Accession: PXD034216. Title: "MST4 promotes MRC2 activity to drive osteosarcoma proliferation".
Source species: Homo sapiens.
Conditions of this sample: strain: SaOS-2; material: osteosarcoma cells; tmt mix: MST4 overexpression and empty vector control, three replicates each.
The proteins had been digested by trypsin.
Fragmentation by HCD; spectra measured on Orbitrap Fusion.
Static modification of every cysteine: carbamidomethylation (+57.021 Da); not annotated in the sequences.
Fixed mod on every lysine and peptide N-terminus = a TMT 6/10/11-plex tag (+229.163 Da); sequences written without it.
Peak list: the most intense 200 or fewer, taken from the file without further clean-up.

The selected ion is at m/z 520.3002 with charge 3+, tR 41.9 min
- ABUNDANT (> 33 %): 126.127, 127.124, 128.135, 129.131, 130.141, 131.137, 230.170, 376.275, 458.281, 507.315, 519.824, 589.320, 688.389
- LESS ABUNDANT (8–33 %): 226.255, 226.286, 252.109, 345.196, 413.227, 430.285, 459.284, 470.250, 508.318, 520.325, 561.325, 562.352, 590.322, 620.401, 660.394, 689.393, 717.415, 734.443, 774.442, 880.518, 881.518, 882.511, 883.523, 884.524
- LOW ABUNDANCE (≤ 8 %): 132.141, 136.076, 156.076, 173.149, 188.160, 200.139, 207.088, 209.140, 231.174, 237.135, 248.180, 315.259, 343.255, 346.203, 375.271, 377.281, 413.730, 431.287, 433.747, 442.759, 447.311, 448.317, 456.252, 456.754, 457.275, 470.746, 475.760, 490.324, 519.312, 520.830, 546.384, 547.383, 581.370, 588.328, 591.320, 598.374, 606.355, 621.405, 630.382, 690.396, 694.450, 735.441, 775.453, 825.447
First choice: DLMVHNIMK
Probability correct: 0.99
Next best: none close
Modified residues: only the fixed ones; Monoisotopic mass: 1557.8777 Da; Mass error: +0.7 ppm; Source protein: Nucleolar protein 9 (NOP9, Q86U38); Residues: 83-91; Observed mass: 1557.879 Da
Ions assigned: 376.275: y1 | 507.315: y2 | 620.401: y3 | 734.443: y4 | 345.196: b1 | 458.281: b2 | 589.320: b3 | 688.389: b4 | 825.447: b5 | 413.227: b5 2+ | 470.250: b6 2+ | 717.415: y4-NH3 | 430.285: a2 | 561.325: a3 | 660.394: a4 | 209.140: VH-CO internal | 237.135: VH internal | 252.109: HN internal | 230.170: whole tag | 126.127: reporter | 127.124: reporter | 128.135: reporter | 129.131: reporter | 130.141: reporter | 131.137: reporter | 132.141: reporter isotope | 231.174: whole tag isotope | 346.203: b1 isotope | 377.281: y1 isotope | 413.730: b5 2+ isotope | 431.287: a2 isotope | 459.284: b2 isotope | 508.318: y2 isotope | 590.322: b3 isotope | 591.320: b3 2nd isotope | 621.405: y3 isotope | 689.393: b4 isotope | 690.396: b4 2nd isotope | 735.441: y4 isotope